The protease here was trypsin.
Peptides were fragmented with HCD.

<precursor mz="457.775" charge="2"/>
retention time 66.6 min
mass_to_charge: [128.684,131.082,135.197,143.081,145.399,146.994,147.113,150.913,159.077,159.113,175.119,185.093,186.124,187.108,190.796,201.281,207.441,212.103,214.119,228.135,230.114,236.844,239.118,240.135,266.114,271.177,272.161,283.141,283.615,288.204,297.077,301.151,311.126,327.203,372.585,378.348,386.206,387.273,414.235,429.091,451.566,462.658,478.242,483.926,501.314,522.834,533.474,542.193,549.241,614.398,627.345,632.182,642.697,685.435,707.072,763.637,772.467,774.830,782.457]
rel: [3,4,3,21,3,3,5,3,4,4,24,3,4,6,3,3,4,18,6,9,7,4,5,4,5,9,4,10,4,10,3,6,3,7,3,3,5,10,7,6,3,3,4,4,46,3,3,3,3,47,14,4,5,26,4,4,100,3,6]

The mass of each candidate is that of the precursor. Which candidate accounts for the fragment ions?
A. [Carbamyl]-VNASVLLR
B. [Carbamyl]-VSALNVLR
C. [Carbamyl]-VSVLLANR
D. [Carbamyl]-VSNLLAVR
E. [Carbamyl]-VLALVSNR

B. The b and y ion matches total 5 for A, 12 for B, 5 for C, 5 for D and 4 for E.

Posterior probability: 0.99
Peak annotations: internal SA-CO 131.082; b(1) 143.081; internal SA 159.077; y(1) 175.119; internal NV-CO 186.124; b(2)-H2O 212.103; internal NV 214.119; internal LN 228.135; b(2) 230.114; y(2)-NH3 271.177; internal SAL 272.161; b(3)-H2O 283.141; y(2) 288.204; b(3) 301.151; internal LNV 327.203; internal SALN 386.206; y(3) 387.273; b(4) 414.235; y(4) 501.314; y(5) 614.398; b(6) 627.345; y(6) 685.435; y(7) 772.467